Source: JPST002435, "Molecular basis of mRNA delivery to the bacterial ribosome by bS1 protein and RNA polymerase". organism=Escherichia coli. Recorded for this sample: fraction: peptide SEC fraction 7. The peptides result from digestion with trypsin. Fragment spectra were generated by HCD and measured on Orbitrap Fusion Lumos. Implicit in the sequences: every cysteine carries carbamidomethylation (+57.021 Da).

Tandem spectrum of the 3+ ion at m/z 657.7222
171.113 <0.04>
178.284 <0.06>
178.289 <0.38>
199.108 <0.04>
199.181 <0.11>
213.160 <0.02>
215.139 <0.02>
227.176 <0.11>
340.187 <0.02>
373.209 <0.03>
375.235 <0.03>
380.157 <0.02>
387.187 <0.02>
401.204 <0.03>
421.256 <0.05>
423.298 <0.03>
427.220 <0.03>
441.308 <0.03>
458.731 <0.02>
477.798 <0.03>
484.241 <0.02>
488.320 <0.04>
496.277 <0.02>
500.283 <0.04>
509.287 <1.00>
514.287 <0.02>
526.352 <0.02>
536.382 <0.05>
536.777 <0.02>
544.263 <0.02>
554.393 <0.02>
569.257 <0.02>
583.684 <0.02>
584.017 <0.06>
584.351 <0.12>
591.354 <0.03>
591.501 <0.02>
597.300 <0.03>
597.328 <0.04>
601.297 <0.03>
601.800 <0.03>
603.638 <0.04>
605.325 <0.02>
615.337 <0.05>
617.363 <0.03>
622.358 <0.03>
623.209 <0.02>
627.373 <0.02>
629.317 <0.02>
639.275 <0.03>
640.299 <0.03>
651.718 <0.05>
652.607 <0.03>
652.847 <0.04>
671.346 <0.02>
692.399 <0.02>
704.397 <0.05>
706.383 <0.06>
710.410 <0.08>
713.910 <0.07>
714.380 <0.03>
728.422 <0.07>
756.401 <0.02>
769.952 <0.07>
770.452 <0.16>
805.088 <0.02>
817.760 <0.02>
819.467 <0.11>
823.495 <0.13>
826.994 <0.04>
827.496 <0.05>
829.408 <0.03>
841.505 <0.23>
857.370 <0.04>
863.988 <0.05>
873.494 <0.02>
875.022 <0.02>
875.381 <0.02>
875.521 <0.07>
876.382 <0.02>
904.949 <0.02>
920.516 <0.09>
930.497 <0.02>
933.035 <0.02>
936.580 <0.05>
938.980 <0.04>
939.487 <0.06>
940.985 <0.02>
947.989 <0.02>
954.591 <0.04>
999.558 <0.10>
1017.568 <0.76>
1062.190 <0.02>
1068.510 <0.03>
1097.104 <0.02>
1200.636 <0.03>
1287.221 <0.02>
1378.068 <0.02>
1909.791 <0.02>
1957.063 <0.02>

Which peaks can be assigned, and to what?
mz,ion
591.354,y5
706.383,y6
819.467,y7
920.516,y8
1017.568,y9
509.287,y9++
227.176,b2
441.308,b4
554.393,b5
841.505,b8
954.591,b9
999.558,y9-H2O
500.283,y9-H2O++
863.988,y16-H2O++
423.298,b4-H2O
536.382,b5-H2O
823.495,b8-H2O
936.580,b9-H2O
199.181,a2
651.718,precursor-H2O+++
171.113,internal-GI
199.108,internal-PT
215.139,internal-IT
401.204,internal-ITEG
427.220,internal-PTLD
671.346,internal-PTLDML

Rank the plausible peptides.
LIITITEGIPTLDMLTVK, 0.99
Further peaks fit a co-eluting peptide: EEKPEFDPILLRPVDDLELTVR (4+, m/z 656.61): y3 375.235, b3 387.187, b4 484.241, y4 488.320, y5 617.363, b7 875.381